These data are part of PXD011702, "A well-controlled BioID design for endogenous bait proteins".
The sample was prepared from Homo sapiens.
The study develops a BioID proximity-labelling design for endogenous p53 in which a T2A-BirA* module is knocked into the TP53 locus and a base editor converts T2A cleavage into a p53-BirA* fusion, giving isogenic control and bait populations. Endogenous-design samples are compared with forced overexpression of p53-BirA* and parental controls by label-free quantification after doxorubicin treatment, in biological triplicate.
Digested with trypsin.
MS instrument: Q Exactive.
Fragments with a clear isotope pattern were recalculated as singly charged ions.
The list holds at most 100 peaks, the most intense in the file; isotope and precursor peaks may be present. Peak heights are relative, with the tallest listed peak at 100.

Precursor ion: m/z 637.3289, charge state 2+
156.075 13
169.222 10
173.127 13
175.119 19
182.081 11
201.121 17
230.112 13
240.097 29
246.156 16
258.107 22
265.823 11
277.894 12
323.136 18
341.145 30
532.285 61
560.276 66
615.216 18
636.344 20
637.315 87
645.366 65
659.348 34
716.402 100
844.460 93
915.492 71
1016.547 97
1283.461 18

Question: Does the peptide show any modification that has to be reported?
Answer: No modification to report.

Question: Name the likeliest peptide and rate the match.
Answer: EQTAQAIANTAR (0.99)

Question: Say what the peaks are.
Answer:
| m/z | ion |
|---|---|
| 175.119 | y1 |
| 230.112 | a2 |
| 240.097 | b2-18 |
| 246.156 | y2 |
| 258.107 | b2 |
| 341.145 | b3-18 |
| 532.285 | y5 |
| 645.366 | y6 |
| 716.402 | y7 |
| 844.460 | y8 |
| 915.492 | y9 |
| 1016.547 | y10 |

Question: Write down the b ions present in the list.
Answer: b2.

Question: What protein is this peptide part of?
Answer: Ubiquitin carboxyl-terminal hydrolase 28 (USP28, Q96RU2), residues 744 to 755.